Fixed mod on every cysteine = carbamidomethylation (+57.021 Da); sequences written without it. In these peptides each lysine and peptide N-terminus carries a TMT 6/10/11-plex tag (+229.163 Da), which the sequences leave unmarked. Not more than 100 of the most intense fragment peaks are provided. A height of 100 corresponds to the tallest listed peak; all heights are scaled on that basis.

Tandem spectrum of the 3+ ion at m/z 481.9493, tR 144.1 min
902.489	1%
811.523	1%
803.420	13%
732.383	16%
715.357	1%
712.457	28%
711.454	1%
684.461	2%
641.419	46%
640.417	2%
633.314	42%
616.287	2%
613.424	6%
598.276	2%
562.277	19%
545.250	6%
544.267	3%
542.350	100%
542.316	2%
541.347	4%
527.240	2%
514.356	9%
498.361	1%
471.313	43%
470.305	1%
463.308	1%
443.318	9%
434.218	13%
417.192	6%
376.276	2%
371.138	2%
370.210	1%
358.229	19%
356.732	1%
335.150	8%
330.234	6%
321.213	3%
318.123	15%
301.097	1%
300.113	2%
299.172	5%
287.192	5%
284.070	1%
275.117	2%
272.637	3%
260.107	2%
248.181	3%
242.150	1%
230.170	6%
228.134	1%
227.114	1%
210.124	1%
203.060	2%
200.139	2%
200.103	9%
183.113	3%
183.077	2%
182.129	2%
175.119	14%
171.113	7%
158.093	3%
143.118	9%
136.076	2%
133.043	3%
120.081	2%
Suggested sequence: GALAVAVAQVCR
Confidence: confident, 99%
Competing matches: none
Calculated monoisotopic mass: 1442.8231 Da
Explained intensity: 90%
Order taken from the database: none
Fragment annotation:
ion	m/z
immonium C(cam)	133.043
AV-CO internal	143.118
y1-NH3	158.093
AV internal	171.113
y1	175.119
AQ internal	200.103
QV-CO internal	200.139
QV internal	228.134
whole tag	230.170
AVA internal	242.150
VC internal	260.107
b1	287.192
VAQ internal	299.172
y2-NH3	318.123
a2	330.234
y2	335.150
b2	358.229
AVAQ internal	370.210
y3-NH3	417.192
y3	434.218
a3	443.318
b3	471.313
a4	514.356
b4	542.350
y4-H2O	544.267
y4-NH3	545.250
y4	562.277
a5	613.424
y5-NH3	616.287
y5	633.314
b5	641.419
a6	684.461
b6	712.457
y6-NH3	715.357
y6	732.383
y7	803.420
b7	811.523
y8	902.489

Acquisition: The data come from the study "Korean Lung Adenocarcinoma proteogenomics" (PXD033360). This sample is of Homo sapiens origin. Conditions of this sample: material: lung tissue; clinical group: never-smoker lung adenocarcinoma without EGFR or ALK alteration; extract: tryptic peptides, high-pH reversed-phase fraction, global proteome; fraction: 21. Protease for the digest: trypsin. The spectra come from Q Exactive, and fragmentation was by HCD.